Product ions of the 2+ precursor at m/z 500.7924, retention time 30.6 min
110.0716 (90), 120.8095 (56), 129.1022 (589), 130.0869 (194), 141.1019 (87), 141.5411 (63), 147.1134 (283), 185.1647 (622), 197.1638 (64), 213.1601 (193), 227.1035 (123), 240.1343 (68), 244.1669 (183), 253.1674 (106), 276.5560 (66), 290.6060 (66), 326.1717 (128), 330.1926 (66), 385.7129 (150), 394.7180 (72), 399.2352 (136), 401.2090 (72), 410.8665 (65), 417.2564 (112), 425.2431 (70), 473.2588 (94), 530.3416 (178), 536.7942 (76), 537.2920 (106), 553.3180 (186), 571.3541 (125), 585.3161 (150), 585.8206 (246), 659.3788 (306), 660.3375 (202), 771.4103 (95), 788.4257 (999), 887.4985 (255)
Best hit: IVEEINRK (firm)
PTMs: none
Theoretical neutral mass: 999.5713 Da
Explained intensity: 61%
Backbone bonds with an ion: 6 of 7
Protein's organism: Mus musculus
Neutral mass: 999.570 Da
Assignments: y1-H2O (129.1022), y1-NH3 (130.0869), y1 (147.1134), a2 (185.1647), b2 (213.1601), y5++ (330.1926), y6-H2O++ (385.7129), y6++ (394.7180), y3 (417.2564), y4 (530.3416), y5 (659.3788), y6-NH3 (771.4103), y6 (788.4257), y7 (887.4985)

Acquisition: Derived from Mus musculus. The proteins underwent trypsin digestion. The mass spectrometer used was Orbitrap Exploris 480, with HCD as the fragmentation method.